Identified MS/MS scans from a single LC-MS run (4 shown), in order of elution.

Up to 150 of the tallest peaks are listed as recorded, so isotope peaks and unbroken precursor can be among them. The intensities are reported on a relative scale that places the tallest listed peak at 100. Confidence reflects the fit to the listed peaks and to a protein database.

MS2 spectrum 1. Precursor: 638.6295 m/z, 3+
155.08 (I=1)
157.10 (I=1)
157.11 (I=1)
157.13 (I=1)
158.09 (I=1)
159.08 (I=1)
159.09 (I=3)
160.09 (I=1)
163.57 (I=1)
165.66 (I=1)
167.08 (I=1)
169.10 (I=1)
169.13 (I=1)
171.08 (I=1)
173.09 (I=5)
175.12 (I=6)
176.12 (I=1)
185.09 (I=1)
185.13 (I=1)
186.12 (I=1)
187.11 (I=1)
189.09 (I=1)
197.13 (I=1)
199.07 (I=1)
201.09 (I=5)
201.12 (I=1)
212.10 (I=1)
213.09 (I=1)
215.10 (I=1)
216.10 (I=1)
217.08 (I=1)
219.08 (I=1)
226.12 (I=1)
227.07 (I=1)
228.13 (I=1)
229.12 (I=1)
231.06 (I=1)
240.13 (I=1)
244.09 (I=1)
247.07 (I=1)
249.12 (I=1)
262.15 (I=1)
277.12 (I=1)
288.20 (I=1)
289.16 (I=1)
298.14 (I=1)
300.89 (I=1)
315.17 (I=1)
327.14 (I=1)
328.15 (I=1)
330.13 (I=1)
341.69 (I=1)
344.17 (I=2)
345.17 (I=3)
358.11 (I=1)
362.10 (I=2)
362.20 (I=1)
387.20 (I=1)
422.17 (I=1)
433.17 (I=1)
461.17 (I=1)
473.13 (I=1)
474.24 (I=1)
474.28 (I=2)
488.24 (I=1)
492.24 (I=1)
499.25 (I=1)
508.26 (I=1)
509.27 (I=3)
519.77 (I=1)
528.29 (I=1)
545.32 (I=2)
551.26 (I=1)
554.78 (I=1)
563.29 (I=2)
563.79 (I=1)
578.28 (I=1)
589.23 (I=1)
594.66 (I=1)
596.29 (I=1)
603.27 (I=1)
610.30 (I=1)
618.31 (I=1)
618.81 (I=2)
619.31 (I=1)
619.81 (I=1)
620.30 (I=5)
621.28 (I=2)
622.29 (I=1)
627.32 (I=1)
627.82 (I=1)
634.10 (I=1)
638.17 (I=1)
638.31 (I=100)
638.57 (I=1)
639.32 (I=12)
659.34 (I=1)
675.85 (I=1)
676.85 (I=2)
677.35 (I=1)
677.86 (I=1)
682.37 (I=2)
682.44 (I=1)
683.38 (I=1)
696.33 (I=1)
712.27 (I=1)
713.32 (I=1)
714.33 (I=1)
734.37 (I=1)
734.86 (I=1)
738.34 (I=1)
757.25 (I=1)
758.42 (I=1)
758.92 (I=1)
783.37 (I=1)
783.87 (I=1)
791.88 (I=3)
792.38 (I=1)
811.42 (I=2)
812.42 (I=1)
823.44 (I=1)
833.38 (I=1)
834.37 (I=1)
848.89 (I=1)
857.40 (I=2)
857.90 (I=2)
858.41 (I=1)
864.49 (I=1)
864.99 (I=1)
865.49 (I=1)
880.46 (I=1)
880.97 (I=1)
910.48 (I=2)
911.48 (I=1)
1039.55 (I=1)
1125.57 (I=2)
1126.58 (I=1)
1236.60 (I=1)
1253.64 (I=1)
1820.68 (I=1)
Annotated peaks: y1+ (175.12), a2+ (173.09), b2+ (201.09), y14++ (791.88), y10++ (563.29), y10+ (1125.57), y6+ (682.37), y11-NH3++ (618.81), y7+ (811.42), y15++ isotope (857.90), y15++ (857.40), MDD internal (362.10), y5+ (545.32), y4+ (474.28), y12++ (676.85), y8+ (910.48), y11++ (627.32), y13++ (734.37), y14++ isotope (792.38), y11-H2O++ (618.31), y10+ isotope (1126.58), y14-NH3++ (783.37), y1-NH3+ (158.09), y15++ 2nd isotope (858.41), QS internal (216.10), y11++ isotope (627.82), y11-NH3++ isotope (619.31), y8+ isotope (911.48), y7+ isotope (812.42), DV-CO internal (187.11), y1+ isotope (176.12), y6+ isotope (683.38), GK internal (186.12), y11+ (1253.64), y2+ (289.16), y14-NH3++ isotope (783.87), VQ internal (228.13), DDV internal (330.13), MD internal (247.07), y10++ isotope (563.79), MDDV internal (461.17), y15-NH3++ (848.89), y11-NH3+ (1236.60), y9++ (519.77), DV internal (215.10), DD internal (231.06), y6++ (341.69), VE internal (229.12), VE-CO internal (201.12), VQS internal (315.17), y12++ isotope (677.35), MD-CO internal (219.08), y1-H2O+ (157.11), y11-NH3++ 2nd isotope (619.81), y5-NH3+ (528.29)
Ranked matches:
* AEMDDVQSQVEHAGKNR 99%
Mods: none
Share of listed intensity explained: 29%
Measured neutral mass: 1912.867 Da

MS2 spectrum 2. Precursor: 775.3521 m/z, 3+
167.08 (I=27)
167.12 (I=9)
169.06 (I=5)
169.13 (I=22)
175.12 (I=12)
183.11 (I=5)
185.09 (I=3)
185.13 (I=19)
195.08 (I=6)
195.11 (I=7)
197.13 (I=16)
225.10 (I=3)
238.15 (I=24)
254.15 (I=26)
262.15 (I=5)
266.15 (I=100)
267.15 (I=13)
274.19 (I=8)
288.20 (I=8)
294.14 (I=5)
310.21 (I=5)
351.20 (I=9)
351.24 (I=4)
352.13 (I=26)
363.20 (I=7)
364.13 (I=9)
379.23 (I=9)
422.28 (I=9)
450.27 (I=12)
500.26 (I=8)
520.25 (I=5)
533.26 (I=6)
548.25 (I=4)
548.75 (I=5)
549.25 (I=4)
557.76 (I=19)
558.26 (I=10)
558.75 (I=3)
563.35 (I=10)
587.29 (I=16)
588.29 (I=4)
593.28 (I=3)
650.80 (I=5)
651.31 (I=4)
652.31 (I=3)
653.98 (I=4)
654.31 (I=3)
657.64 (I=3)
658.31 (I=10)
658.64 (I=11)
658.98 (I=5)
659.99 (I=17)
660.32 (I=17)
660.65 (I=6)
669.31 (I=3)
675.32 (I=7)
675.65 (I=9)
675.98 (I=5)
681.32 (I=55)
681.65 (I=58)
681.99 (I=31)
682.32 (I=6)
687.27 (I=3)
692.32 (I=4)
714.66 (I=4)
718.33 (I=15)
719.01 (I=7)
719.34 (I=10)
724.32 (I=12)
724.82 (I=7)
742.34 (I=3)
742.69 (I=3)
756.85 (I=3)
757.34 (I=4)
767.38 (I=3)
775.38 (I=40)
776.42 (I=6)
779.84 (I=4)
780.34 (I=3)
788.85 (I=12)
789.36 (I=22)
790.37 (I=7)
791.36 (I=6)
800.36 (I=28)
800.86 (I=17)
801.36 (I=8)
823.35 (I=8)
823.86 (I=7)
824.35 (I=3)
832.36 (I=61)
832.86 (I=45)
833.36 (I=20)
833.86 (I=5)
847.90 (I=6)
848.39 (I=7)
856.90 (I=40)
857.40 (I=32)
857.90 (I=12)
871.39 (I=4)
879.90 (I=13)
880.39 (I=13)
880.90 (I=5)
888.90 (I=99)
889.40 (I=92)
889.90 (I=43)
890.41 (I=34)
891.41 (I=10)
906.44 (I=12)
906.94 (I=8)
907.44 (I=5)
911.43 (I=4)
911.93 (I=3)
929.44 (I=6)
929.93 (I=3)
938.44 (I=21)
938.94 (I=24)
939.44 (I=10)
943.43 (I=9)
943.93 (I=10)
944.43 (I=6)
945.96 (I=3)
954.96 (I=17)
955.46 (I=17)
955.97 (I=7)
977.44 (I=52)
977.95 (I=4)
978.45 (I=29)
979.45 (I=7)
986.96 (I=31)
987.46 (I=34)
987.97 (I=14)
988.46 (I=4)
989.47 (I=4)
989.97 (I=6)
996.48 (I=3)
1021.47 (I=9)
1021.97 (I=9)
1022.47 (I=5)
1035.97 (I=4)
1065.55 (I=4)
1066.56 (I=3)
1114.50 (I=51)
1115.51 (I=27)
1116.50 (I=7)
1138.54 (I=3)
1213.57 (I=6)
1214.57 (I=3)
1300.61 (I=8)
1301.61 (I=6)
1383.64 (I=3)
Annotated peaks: y16++ (888.90), y16++ isotope (889.40), y15++ (832.36), y9+ (977.44), y10+ (1114.50), y15++ isotope (832.86), y16++ 2nd isotope (889.90), y16-CH4SO++ (856.90), y18++ isotope (987.46), y16++ 3rd isotope (890.41), y16-CH4SO++ isotope (857.40), y18++ (986.96), y9+ isotope (978.45), y15-CH4SO++ (800.36), y10+ isotope (1115.51), b3-H3PO4+ (254.15), b3+ (352.13), y17++ isotope (938.94), y7+ (789.36), PV-CO internal (169.13), y17++ (938.44), y15++ 2nd isotope (833.36), b2+ (185.13), y10++ (557.76), y18-CH4SO++ isotope (955.46), y18-CH4SO++ (954.96), y15-CH4SO++ isotope (800.86), PV internal (197.13), y5+ (587.29), y6+ (718.33), y18++ 2nd isotope (987.97), y16-H2O++ (879.90), y16-H2O++ isotope (880.39), b5-H3PO4+ (450.27), y14++ (788.85), y17-CH4SO++ (906.44), y13++ (724.32), y16-CH4SO++ 2nd isotope (857.90), y1+ (175.12), y18+++ isotope (658.64), y10++ isotope (558.26), b6-H3PO4+ (563.35), y18+++ (658.31), y17++ 2nd isotope (939.44), b4-H3PO4+ (351.20), b2-H2O+ (167.12), y19-H3PO4++ isotope (1021.97), y19-H3PO4++ (1021.47), S[+79.9663]PV internal (364.13), y17-CH4SO++ isotope (906.94), y12+ (1300.61), y15-H2O++ (823.35), y15-CH4SO++ 2nd isotope (801.36), y4+ (500.26), y13++ isotope (724.82), y18-CH4SO++ 2nd isotope (955.97), y15-H2O++ isotope (823.86), y3+ (363.20), y10+ 2nd isotope (1116.50), y7+ isotope (790.37), y9+ 2nd isotope (979.45), y17-H2O++ (929.44), y11+ (1213.57), y12+ isotope (1301.61), y18+++ 2nd isotope (658.98), y5++ (294.14), y16-H2O++ 2nd isotope (880.90), y15++ 3rd isotope (833.86), y12++ (650.80), y19-H3PO4++ 2nd isotope (1022.47), y2+ (262.15), a5+ (520.25), PVL internal (310.21), y10-H2O++ (548.75), y17-CH4SO++ 2nd isotope (907.44), y5+ isotope (588.29), y13-CH4SO++ (692.32), y18++ 3rd isotope (988.46), y14-CH4SO++ isotope (757.34), y14-H2O++ (779.84), y12++ isotope (651.31), b5+ (548.25), y10-H2O++ isotope (549.25), y13-CH4SO+ (1383.64), y14-CH4SO++ (756.85), y15-H2O++ 2nd isotope (824.35), y14-H2O++ isotope (780.34), HS internal (225.10), precursor-H3PO4+++ (742.69), y10++ 2nd isotope (558.75), y17-H2O++ isotope (929.93), y11+ isotope (1214.57)
Ranked matches:
* ALS[+79.9663]PVLSEM[+15.9949]SVHSTAMSHTSR 99%
Mods: phosphorylation on S3 and oxidation on M9
Share of listed intensity explained: 69%
Source protein: Neurofilament protein (NF220, Q25388)
Measured neutral mass: 2323.034 Da

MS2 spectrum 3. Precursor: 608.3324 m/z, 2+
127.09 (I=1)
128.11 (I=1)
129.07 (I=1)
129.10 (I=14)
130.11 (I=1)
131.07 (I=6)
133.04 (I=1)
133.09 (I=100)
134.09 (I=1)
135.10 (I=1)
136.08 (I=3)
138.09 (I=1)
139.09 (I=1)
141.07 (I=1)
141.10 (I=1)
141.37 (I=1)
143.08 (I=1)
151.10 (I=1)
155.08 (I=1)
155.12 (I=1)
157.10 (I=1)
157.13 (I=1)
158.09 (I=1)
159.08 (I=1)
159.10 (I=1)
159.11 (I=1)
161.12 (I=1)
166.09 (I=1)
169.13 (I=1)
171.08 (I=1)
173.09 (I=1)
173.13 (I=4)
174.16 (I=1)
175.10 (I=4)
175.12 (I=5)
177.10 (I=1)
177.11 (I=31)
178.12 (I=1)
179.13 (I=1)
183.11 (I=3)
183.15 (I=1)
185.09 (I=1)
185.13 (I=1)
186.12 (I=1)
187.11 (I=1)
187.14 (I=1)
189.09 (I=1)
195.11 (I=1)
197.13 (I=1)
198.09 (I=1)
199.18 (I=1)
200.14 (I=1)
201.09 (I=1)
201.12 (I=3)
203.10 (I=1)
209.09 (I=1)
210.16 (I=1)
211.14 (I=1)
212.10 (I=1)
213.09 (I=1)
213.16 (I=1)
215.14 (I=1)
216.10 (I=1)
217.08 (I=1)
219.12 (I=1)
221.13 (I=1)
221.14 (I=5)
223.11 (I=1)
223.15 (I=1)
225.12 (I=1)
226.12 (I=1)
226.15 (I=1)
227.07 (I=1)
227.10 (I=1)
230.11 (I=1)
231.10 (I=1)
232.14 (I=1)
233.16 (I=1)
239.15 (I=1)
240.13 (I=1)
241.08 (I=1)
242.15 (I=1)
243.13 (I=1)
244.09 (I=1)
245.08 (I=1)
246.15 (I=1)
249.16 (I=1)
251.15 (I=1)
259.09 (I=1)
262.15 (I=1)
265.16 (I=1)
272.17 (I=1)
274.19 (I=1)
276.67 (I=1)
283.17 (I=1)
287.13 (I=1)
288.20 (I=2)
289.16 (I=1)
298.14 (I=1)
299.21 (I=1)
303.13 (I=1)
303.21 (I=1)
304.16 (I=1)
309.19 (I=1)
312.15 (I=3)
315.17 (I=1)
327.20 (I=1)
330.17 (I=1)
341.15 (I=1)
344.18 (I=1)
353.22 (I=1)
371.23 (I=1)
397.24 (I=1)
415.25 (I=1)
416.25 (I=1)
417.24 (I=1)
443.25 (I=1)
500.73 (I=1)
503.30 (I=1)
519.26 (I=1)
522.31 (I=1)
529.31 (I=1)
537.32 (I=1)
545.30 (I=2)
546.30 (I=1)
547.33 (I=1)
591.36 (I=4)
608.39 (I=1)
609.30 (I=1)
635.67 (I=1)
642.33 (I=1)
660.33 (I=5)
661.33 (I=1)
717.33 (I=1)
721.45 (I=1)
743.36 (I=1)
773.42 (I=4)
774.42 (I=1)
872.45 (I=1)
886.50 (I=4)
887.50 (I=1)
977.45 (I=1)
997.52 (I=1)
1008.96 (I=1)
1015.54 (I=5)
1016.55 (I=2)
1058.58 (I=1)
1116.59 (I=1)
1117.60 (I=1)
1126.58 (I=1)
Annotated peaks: y1+ (175.12), y8+ (1015.54), y5+ (660.33), y6+ (773.42), y7+ (886.50), a2+ (173.13), b2-H2O+ (183.11), b3-H2O+ (312.15), b2+ (201.12), y4+ (545.30), y8+ isotope (1016.55), y9+ (1116.59), y7+ isotope (887.50), y6+ isotope (774.42), y5+ isotope (661.33), b3+ (330.17), y1-NH3+ (158.09), y3+ (417.24), a4+ (415.25), y9+ isotope (1117.60), y4+ isotope (546.30), y2+ (304.16), b4+ (443.25), a4+ isotope (416.25), y8-H2O+ (997.52), y2-NH3+ (287.13)
Ranked matches:
* VTELIDQLER 99%
Mods: none
Share of listed intensity explained: 18%
Measured neutral mass: 1214.650 Da

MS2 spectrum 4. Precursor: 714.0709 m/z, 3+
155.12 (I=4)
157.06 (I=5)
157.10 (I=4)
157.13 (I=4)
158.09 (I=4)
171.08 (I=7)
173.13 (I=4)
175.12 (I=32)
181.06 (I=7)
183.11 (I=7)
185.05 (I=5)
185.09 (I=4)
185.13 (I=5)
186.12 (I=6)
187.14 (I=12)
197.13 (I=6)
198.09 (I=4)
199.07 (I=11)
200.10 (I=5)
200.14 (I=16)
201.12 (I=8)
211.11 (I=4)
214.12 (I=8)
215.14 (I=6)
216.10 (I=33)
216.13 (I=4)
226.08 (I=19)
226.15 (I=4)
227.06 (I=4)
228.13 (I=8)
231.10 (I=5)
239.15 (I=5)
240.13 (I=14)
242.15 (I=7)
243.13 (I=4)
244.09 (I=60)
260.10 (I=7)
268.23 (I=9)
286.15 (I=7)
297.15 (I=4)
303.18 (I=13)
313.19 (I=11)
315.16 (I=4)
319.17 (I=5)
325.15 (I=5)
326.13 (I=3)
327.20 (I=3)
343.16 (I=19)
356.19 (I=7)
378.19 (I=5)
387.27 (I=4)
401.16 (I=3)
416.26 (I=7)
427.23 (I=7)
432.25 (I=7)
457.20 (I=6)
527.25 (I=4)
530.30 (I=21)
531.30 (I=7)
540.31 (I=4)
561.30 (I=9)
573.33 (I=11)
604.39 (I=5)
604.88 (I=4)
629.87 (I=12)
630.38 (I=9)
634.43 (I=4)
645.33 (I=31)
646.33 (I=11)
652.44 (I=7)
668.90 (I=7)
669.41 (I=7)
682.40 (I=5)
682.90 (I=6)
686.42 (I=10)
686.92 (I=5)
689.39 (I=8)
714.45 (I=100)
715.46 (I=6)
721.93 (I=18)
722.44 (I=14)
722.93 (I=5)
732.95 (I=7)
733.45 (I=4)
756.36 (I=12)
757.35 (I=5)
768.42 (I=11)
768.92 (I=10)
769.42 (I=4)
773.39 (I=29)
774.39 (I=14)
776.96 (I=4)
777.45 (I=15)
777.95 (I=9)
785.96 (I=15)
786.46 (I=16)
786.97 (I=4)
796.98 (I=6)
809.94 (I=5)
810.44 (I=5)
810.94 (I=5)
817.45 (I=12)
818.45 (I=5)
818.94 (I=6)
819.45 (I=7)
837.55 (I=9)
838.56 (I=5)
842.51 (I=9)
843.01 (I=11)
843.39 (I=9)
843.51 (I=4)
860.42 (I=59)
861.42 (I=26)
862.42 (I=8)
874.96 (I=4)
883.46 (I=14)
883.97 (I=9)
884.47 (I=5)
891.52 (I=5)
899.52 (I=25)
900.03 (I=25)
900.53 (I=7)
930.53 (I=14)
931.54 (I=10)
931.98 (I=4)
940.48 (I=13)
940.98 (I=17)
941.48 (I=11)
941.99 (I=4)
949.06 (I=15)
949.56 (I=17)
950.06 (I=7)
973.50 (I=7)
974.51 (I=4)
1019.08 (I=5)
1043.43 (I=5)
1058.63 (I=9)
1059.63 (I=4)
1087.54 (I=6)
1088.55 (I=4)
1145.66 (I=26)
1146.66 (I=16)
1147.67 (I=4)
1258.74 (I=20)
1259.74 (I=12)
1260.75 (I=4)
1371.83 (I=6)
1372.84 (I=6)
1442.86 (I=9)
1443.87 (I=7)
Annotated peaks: b2+ (244.09), a2+ (216.10), y1+ (175.12), y10+ (1145.66), y16++ (899.52), y16++ isotope (900.03), y11+ (1258.74), b2-H2O+ (226.08), b3+ (343.16), y13++ (721.93), y17++ isotope (949.56), y14++ isotope (786.46), NL-CO internal (200.14), y10+ isotope (1146.66), y14-NH3++ (777.45), y14++ (785.96), y17++ (949.06), y13++ isotope (722.44), y8+ (930.53), y11++ (629.87), y11+ isotope (1259.74), y7+ (817.45), y15++ isotope (843.01), LQA internal (313.19), y10++ (573.33), y8+ isotope (931.54), y12++ (686.42), y15++ (842.51), y11++ isotope (630.38), y14-NH3++ isotope (777.95), y13+ (1442.86), y9+ (1058.63), y5+ (561.30), y6+ (689.39), NL internal (228.13), IS internal (201.12), VN internal (214.12), NLQA internal (427.23), y13+ isotope (1443.87), y17++ 2nd isotope (950.06), LQ internal (242.15), y4+ (432.25), NLQ internal (356.19), y16++ 2nd isotope (900.53), IS-H2O internal (183.11), y12+ (1371.83), EL-CO internal (215.14), b4+ (457.20), y12+ isotope (1372.84), VN-CO internal (186.12), y12++ isotope (686.92), y3+ (319.17), y7+ isotope (818.45), y13++ 2nd isotope (722.93), AI internal (185.13), QA internal (200.10), b3-H2O+ (325.15), y15++ 2nd isotope (843.51), b2-NH3+ (227.06), y14++ 2nd isotope (786.97), y11+ 2nd isotope (1260.75), y1-NH3+ (158.09), SK internal (216.13), y14-H2O++ (776.96), y10+ 2nd isotope (1147.67), y9+ isotope (1059.63), IS-CO internal (173.13), EL internal (243.13), AI-CO internal (157.13), a3+ (315.16), VNL internal (327.20), b3-NH3+ (326.13)
Ranked matches:
* NEVNLQAIISKLQKELSGR 99%
Mods: none
Share of listed intensity explained: 51%
Source protein: Non-muscle myosin II heavy chain (Q8SWQ7)
Measured neutral mass: 2139.191 Da

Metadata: Organisms in this study: Homo sapiens and Doryteuthis pealeii. Protease: trypsin. Mass spectrometer: Orbitrap Exploris 480. Fragmentation method: HCD.